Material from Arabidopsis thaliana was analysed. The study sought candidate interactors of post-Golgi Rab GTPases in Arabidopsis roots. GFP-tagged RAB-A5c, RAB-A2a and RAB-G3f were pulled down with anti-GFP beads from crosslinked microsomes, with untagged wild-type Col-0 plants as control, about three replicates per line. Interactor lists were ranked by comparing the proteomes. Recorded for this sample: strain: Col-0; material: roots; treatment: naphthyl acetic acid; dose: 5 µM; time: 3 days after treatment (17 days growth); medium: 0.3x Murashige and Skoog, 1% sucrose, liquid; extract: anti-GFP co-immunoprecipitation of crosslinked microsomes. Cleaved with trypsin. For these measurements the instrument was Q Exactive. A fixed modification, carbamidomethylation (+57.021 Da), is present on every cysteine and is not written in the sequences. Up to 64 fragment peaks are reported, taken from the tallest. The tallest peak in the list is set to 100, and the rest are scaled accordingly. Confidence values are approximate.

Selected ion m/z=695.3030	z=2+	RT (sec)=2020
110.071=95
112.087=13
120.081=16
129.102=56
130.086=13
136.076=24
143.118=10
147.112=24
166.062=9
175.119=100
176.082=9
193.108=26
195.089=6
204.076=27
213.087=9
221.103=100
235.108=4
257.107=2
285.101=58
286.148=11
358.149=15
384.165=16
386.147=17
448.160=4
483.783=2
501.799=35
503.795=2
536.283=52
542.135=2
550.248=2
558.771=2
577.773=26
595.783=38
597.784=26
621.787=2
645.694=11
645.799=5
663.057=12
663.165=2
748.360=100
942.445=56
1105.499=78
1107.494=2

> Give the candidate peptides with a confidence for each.
M[+15.9949]HYGHPDVFDR, probability 0.99

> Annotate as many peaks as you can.
ion	m/z
immonium H	110.071
immonium R-NH3	112.087
immonium F	120.081
immonium Y	136.076
y1	175.119
int. GH	195.089
int. PD	213.087
b2-CH4SO	221.103
a2	257.107
b2	285.101
int. HYG	358.149
b3-CH4SO	384.165
b3	448.160
y4	536.283
y10 2+	621.787
y6	748.360
y8	942.445
y9	1105.499